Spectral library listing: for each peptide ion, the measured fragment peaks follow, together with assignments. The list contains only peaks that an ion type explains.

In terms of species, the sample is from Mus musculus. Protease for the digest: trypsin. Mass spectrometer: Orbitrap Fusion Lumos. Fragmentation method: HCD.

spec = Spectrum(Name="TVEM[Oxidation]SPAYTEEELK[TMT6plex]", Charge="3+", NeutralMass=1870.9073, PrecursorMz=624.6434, mzs=[136.076, 167.081, 169.097, 173.128, 185.092, 201.123, 203.103, 213.087, 230.170, 231.097, 241.082, 247.108, 256.129, 259.075, 259.092, 265.118, 277.085, 330.166, 332.160, 346.107, 364.117, 376.276, 403.164, 433.208, 477.201, 489.360, 546.223, 564.233, 600.391, 618.402, 714.312, 729.432, 732.322, 747.444, 858.476, 876.485, 877.373, 932.430, 977.534], intensities=[323, 32, 59, 259, 33, 95, 78, 67, 221, 125, 111, 47, 44, 50, 93, 30, 70, 58, 46, 59, 37, 999, 35, 31, 37, 645, 49, 53, 97, 350, 71, 100, 106, 292, 67, 123, 43, 36, 81], ion=["imm Y", "int SP-H2O", "int PA", "a(2)", "int SP", "b(2)", "int TE-CO", "int TE-H2O", "intact tag", "int TE", "int EE-H2O", "int YT-H2O", "int SPA", "int EM[Oxidation]-H2O", "int EE", "int YT", "int EM[Oxidation]", "b(3)", "int PAY", "int EM[Oxidation]S-H2O", "int EM[Oxidation]S", "y(1)", "int M[Oxidation]SPA", "int PAYT", "b(4)", "y(2)", "b(5)-H2O", "b(5)", "y(3)-H2O", "y(3)", "b(7)-H2O", "y(4)-H2O", "b(7)", "y(4)", "y(5)-H2O", "y(5)", "b(8)-H2O", "b(9)-CH4SO", "y(6)"])
Match probability: 99%

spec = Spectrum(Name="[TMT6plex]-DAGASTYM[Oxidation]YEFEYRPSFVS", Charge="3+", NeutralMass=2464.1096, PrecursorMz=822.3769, mzs=[120.080, 136.075, 230.170, 265.118, 311.106, 314.149, 332.160, 345.197, 416.234, 439.216, 473.255, 516.297, 536.271, 544.292, 613.314, 631.324, 692.372, 704.377, 714.361, 732.372, 855.435, 867.440, 877.425, 895.435, 978.473, 984.478, 1042.471, 1131.546, 1132.550, 1242.579, 1260.589, 1261.591, 1423.652, 1424.656], intensities=[289, 999, 177, 81, 84, 92, 84, 146, 90, 92, 220, 107, 102, 400, 205, 342, 131, 137, 666, 740, 350, 198, 145, 465, 114, 178, 218, 324, 384, 103, 158, 173, 155, 204], ion=["imm F", "imm Y", "intact tag", "int TY", "int YM[Oxidation]", "int PSF-H2O", "int PSF", "b(1)", "b(2)", "y(4)", "b(3)", "a(4)", "y(5)", "b(4)", "b(5)-H2O", "b(5)", "y(6)", "a(6)", "b(6)-H2O", "b(6)", "y(7)", "a(7)", "b(7)-H2O", "b(7)", "b(8)-CH4SO", "y(8)", "b(8)", "y(9)", "y(9) M+1", "y(10)-H2O", "y(10)", "y(10) M+1", "y(11)", "y(11) M+1"])
Match probability: 99%